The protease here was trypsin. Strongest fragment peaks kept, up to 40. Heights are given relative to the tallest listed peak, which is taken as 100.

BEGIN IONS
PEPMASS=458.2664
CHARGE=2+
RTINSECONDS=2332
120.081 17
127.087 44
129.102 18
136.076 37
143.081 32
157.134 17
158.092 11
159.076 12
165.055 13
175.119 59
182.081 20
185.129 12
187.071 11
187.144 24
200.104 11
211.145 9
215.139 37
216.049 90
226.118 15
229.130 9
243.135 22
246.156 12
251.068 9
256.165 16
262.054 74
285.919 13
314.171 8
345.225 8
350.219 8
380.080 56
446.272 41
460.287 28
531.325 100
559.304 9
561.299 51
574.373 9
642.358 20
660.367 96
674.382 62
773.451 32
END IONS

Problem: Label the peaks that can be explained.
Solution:
y1 +R	175.12
y2 +A	246.16
y4 +TI	460.29
y5 +A	531.33
y6 +E	660.37
y7 +L	773.45
b2 +AA	143.08
b3 +L	256.17
y1-NH3	158.09
y2-NH3	229.13
y6-H2O	642.36
int. ALE	314.17

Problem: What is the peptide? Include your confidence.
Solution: AALEATIAR
How sure: very high, 99%
Runners-up: -